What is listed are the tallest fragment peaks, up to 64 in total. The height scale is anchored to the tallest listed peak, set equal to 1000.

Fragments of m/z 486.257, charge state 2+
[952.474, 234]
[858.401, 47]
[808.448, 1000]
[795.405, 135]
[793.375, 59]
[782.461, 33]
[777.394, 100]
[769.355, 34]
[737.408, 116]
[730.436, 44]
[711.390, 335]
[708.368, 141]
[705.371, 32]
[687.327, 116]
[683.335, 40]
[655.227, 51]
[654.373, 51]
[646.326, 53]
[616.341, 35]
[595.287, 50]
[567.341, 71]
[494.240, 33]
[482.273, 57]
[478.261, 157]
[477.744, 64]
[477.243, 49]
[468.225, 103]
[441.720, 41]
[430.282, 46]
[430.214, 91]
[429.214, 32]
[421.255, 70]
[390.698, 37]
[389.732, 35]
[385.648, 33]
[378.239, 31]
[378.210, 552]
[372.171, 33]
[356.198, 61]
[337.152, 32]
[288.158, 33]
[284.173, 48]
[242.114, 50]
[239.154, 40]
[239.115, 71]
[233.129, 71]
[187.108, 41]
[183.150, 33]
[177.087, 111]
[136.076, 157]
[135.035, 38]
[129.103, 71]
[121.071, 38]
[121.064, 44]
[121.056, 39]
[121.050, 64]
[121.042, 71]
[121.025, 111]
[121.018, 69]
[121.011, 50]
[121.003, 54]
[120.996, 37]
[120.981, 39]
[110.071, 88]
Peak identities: 110.071 imm. H, 136.076 imm. Y, 233.129 a2, 242.114 PGS internal, 284.173 y5++, 356.198 y7++, 430.282 y4, 477.744 precursor-NH3++, 567.341 y5, 654.373 y6, 711.390 y7, 808.448 y8
Sequence: YPGSHLARA (very high)
PTMs: none
Calculated mass: 970.4985 Da
Bond coverage: 5 of 8
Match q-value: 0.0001
Taxon: Homo sapiens

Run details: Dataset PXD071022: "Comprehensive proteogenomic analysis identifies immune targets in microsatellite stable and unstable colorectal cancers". The material is from Homo sapiens. Sample conditions: material: primary tumor tissue (colon); clinical group: colorectal adenocarcinoma; extract: HLA class I peptides (W6/32 immunoprecipitation). These peptides were analyzed without prior protease digestion. MS instrument: Orbitrap Ascend.